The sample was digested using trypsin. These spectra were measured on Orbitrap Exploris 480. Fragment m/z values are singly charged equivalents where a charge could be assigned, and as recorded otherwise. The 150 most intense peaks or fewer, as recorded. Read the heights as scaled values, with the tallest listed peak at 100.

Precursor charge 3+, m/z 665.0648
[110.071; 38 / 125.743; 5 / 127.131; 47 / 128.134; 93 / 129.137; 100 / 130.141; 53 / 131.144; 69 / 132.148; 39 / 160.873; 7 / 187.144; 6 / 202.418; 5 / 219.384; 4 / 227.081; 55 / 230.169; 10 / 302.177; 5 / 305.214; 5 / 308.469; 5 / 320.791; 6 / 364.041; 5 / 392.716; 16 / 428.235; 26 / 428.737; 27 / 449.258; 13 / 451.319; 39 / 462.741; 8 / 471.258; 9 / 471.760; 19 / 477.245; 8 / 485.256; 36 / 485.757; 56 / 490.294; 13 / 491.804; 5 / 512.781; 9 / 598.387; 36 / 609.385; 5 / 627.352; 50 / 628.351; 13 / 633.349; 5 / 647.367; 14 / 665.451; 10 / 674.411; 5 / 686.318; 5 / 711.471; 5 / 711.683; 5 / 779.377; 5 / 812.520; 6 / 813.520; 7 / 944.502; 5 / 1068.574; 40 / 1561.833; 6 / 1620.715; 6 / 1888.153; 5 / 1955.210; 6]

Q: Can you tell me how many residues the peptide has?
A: It has 12 residues.

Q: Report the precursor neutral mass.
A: The expression (m/z − 1.00728) × 3 evaluates to 1992.173 Da.

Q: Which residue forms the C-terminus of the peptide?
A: That is lysine (K).

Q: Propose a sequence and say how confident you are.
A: [TMTpro]-ANHLDNVITIFK[TMTpro], almost certain

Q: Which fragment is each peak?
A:
m/z 110.071: imm H
m/z 127.131: reporter ion
m/z 128.134: reporter ion
m/z 129.137: reporter ion
m/z 130.141: reporter ion
m/z 131.144: reporter ion
m/z 132.148: reporter ion
m/z 305.214: cleaved tag
m/z 428.235: b5++
m/z 428.737: b5++ 13C
m/z 451.319: y1
m/z 485.256: b6++
m/z 490.294: b2
m/z 598.387: y2
m/z 627.352: b3
m/z 628.351: b3 13C
m/z 633.349: b9-NH3++
m/z 711.471: y3
m/z 812.520: y4
m/z 813.520: y4 13C
m/z 1068.574: b7

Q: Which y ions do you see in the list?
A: y1, y2, y3 and y4.

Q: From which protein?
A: Protein arginine methyltransferase 8 (Prmt8, A0ABK0M8P3), residues 155 to 166; the same sequence is also encoded elsewhere (other genes: 1).